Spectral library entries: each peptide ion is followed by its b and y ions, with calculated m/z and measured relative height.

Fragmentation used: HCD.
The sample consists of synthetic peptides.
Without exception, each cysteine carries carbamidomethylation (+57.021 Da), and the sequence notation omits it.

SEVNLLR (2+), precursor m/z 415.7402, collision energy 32
(175.119) 0.210 y(1)
(217.082) 0.510 b(2)
(288.203) 0.120 y(2)
(316.150) 0.020 b(3)
(401.287) 0.150 y(3)
(515.330) 0.640 y(4)
(614.398) 1.000 y(5)
(743.441) 0.060 y(6)

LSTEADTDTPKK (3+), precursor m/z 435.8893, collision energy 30
(147.113) 0.460 y(1)
(201.123) 0.300 b(2)
(237.158) 0.060 y(4) 2+
(275.208) 0.150 y(2)
(345.195) 0.040 y(6) 2+
(372.261) 0.540 y(3)
(402.709) 0.030 y(7) 2+
(438.227) 0.130 y(8) 2+
(473.308) 0.340 y(4)
(502.748) 0.100 y(9) 2+
(553.272) 0.210 y(10) 2+
(588.335) 0.160 y(5)
(596.788) 0.170 y(11) 2+
(689.383) 0.300 y(6)
(804.410) 0.480 y(7)
(875.447) 1.000 y(8)
(1004.490) 0.320 y(9)

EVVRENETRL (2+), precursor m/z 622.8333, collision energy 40
(132.102) 0.159 y(1)
(229.118) 0.536 b(2)
(389.251) 0.725 y(3)
(484.288) 0.174 b(4)
(557.286) 0.667 b(9) 2+
(558.312) 0.072 y(9) 2+
(613.330) 0.087 b(5)
(632.336) 0.319 y(5)
(727.373) 0.333 b(6)
(761.379) 0.449 y(6)
(856.416) 1.000 b(7)
(957.464) 0.203 b(8)

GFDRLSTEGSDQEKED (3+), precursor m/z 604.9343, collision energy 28
(134.045) 0.750 y(1)
(205.097) 0.090 b(2)
(263.087) 0.200 y(2)
(338.674) 0.130 b(6) 2+
(382.159) 0.190 y(6) 2+
(389.198) 0.130 b(7) 2+
(391.182) 0.470 y(3)
(425.675) 0.190 y(7) 2+
(453.719) 0.140 b(8) 2+
(454.186) 0.140 y(8) 2+
(476.225) 0.160 b(4)
(482.230) 0.110 b(9) 2+
(518.707) 0.110 y(9) 2+
(520.225) 0.460 y(4)
(525.746) 0.150 b(10) 2+
(589.309) 0.430 b(5)
(648.284) 0.510 y(5)
(676.341) 0.660 b(6)
(763.310) 0.480 y(6)
(777.389) 0.650 b(7)
(804.853) 0.530 y(14) 2+
(840.379) 0.390 b(15) 2+
(850.342) 0.310 y(7)
(906.432) 0.730 b(8)
(907.364) 1.000 y(8)
(963.453) 0.440 b(9)
(1036.406) 0.160 y(9)
(1050.485) 0.180 b(10)
(1165.512) 0.160 b(11)

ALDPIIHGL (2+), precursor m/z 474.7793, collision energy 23
(132.102) 0.120 y(1)
(185.128) 0.510 b(2)
(189.123) 0.010 y(2)
(300.155) 0.460 b(3)
(325.205) 0.260 y(6) 2+
(326.182) 0.130 y(3)
(382.719) 0.290 y(7) 2+
(409.232) 0.020 b(8) 2+
(439.266) 0.100 y(4)
(552.350) 0.040 y(5)
(649.403) 0.970 y(6)
(764.430) 1.000 y(7)
(877.514) 0.020 y(8)

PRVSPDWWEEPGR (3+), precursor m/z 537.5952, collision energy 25
(165.100) 0.060 y(3) 2+
(175.119) 0.020 y(1)
(232.140) 0.020 y(2)
(254.161) 0.020 b(2)
(294.143) 0.020 y(5) 2+
(326.674) 0.050 b(6) 2+
(329.193) 0.380 y(3)
(387.182) 0.170 y(6) 2+
(419.714) 0.200 b(7) 2+
(440.262) 0.080 b(4)
(458.236) 0.400 y(4)
(480.222) 0.040 y(7) 2+
(512.754) 0.200 b(8) 2+
(577.275) 0.140 b(9) 2+
(586.262) 0.020 y(9) 2+
(587.278) 1.000 y(5)
(641.796) 0.060 b(10) 2+
(652.341) 0.470 b(6)
(773.358) 0.260 y(6)
(838.421) 0.630 b(7)
(959.437) 0.010 y(7)
(1024.500) 0.100 b(8)
(1153.542) 0.020 b(9)

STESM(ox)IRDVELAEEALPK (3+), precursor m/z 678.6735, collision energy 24
(147.113) 0.080 y(1)
(189.087) 0.270 b(2)
(244.166) 0.450 y(2)
(318.130) 0.030 b(3)
(357.250) 0.090 y(3)
(379.208) 0.040 y(7) 2+
(411.195) 0.020 b(7) 2+
(428.287) 0.050 y(4)
(435.750) 0.120 y(8) 2+
(468.708) 0.060 b(8) 2+
(518.242) 0.100 b(9) 2+
(557.329) 0.130 y(5)
(582.764) 0.330 b(10) 2+
(607.319) 0.040 y(11) 2+
(639.306) 0.270 b(11) 2+
(674.824) 0.170 b(12) 2+
(685.370) 0.150 y(12) 2+
(686.372) 0.400 y(6)
(739.346) 0.100 b(13) 2+
(741.912) 0.150 y(13) 2+
(757.409) 0.560 y(7)
(803.867) 0.080 b(14) 2+
(815.429) 0.160 y(14) 2+
(821.382) 0.040 b(7)
(839.385) 0.140 b(15) 2+
(858.945) 0.500 y(15) 2+
(870.493) 0.320 y(8)
(895.927) 0.070 b(16) 2+
(923.467) 1.000 y(16) 2+
(936.409) 0.050 b(8)
(973.991) 0.030 y(17) 2+
(999.536) 0.190 y(9)
(1035.478) 0.070 b(9)
(1164.520) 0.210 b(10)
(1213.631) 0.030 y(11)
(1277.604) 0.040 b(11)

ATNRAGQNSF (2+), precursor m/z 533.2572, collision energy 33
(166.086) 0.720 y(1)
(173.092) 0.300 b(2)
(253.118) 0.430 y(2)
(443.236) 0.370 b(4)
(450.718) 0.270 b(9) 2+
(514.273) 0.160 b(5)
(571.295) 0.200 b(6)
(699.353) 1.000 b(7)
(813.396) 0.740 b(8)
(893.422) 0.510 y(8)
(900.428) 0.390 b(9)

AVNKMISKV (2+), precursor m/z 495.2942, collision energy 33
(118.086) 0.200 y(1)
(171.113) 0.750 b(2)
(246.181) 0.330 y(2)
(285.156) 0.180 b(3)
(333.213) 0.430 y(3)
(353.220) 0.060 y(6) 2+
(410.241) 0.460 y(7) 2+
(413.251) 0.170 b(4)
(446.297) 0.130 y(4)
(459.776) 0.230 y(8) 2+
(544.291) 0.460 b(5)
(577.338) 0.480 y(5)
(657.375) 0.310 b(6)
(705.433) 0.340 y(6)
(744.407) 0.250 b(7)
(819.476) 1.000 y(7)
(872.502) 0.050 b(8)
(918.544) 0.040 y(8)

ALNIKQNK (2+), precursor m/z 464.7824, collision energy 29
(147.113) 1.000 y(1)
(185.128) 0.440 b(2)
(261.156) 0.070 y(2)
(299.171) 0.330 b(3)
(315.700) 0.070 y(5) 2+
(372.722) 0.420 y(6) 2+
(389.214) 0.090 y(3)
(429.264) 0.350 y(7) 2+
(517.309) 0.460 y(4)
(630.393) 0.230 y(5)
(744.436) 0.820 y(6)

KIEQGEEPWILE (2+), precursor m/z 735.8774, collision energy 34
(148.060) 0.370 y(1)
(242.186) 0.040 b(2)
(261.145) 1.000 y(2)
(371.229) 0.060 b(3)
(374.229) 0.030 y(3)
(407.701) 0.020 b(7) 2+
(456.227) 0.070 b(8) 2+
(499.287) 0.040 b(4)
(549.267) 0.050 b(9) 2+
(556.309) 0.010 b(5)
(605.809) 0.030 b(10) 2+
(657.361) 0.040 y(5)
(685.352) 0.080 b(6)
(786.403) 0.030 y(6)
(814.394) 0.300 b(7)
(911.447) 0.070 b(8)
(1097.526) 0.360 b(9)
(1210.610) 0.100 b(10)